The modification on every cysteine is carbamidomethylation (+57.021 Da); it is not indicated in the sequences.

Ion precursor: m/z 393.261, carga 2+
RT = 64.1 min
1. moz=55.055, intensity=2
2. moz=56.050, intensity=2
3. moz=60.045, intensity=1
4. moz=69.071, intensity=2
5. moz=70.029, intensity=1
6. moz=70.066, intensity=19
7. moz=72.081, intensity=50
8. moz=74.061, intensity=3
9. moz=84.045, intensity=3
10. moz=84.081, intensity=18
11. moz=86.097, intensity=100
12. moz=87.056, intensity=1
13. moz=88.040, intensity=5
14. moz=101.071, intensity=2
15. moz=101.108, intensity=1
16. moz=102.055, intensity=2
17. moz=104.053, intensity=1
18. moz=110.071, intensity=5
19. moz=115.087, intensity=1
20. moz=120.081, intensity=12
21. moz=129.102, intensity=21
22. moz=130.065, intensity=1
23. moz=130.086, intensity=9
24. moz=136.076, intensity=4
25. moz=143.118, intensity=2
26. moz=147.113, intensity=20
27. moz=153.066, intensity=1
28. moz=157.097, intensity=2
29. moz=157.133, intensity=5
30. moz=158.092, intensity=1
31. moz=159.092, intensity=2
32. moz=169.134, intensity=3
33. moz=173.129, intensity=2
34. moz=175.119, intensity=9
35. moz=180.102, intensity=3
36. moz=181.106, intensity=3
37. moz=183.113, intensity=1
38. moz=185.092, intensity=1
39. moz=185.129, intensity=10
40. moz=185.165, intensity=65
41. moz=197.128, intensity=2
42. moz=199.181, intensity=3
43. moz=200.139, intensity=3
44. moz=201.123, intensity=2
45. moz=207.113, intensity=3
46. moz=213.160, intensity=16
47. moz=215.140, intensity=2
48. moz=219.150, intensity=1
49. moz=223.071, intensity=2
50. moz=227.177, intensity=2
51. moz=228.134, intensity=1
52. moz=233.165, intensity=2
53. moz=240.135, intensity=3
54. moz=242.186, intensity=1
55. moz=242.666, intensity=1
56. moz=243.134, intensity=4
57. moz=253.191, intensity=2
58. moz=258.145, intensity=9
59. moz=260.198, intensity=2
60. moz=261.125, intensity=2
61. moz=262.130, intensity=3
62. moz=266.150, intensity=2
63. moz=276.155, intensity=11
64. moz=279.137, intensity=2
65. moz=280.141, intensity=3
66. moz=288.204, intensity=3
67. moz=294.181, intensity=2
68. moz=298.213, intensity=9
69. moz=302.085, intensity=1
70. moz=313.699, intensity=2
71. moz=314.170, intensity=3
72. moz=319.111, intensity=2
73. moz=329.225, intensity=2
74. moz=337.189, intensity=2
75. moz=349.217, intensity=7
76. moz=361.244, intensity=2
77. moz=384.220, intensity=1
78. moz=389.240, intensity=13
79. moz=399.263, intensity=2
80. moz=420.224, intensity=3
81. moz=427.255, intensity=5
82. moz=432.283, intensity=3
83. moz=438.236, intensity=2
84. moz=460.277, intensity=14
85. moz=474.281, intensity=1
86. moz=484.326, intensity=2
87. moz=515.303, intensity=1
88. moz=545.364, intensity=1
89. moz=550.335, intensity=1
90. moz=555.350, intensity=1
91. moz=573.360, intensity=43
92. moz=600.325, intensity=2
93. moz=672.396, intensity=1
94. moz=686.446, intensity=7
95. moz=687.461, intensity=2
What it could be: {"VILALEK": "secure, 99%"}
Modifications: none; Molecular formula: C37H68N8O10; Calculated mass: 784.5058 Da; Share of listed intensity explained: 72%; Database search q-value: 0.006; From protein: Janus kinase and microtubule-interacting protein 1 (JAKMIP1, Q96N16); Protein positions: 218-224; Protein's organism: Homo sapiens; Order not shown by the fragments: none
Matched peaks: 86.097 = immonium L/I; 185.165 = a2; 72.081 = immonium V; 573.360 = y5; 129.102 = y1-H2O; 147.113 = y1; 84.081 = immonium K-NH3; 213.160 = b2; 460.277 = y4; 389.240 = y3; 276.155 = y2; 185.129 = int LA; 130.086 = y1-NH3; 258.145 = y2-H2O; 298.213 = int ILA; 686.446 = y6; 157.133 = int LA-CO; 427.255 = int LALE; 243.134 = int LE; 84.045 = immonium E-H2O; 199.181 = int IL-CO; 314.170 = int ALE; 215.140 = int LE-CO; 227.177 = int IL; 102.055 = immonium E; 555.350 = y5-H2O; 101.108 = immonium K

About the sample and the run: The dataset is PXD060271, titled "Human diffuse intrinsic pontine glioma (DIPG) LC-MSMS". Source species: Homo sapiens. Conditions of this sample: material: cells; extract: anti-Flag immunoprecipitation. The proteins had been digested by trypsin. The instrument was Q Exactive HF, and the fragmentation method was HCD.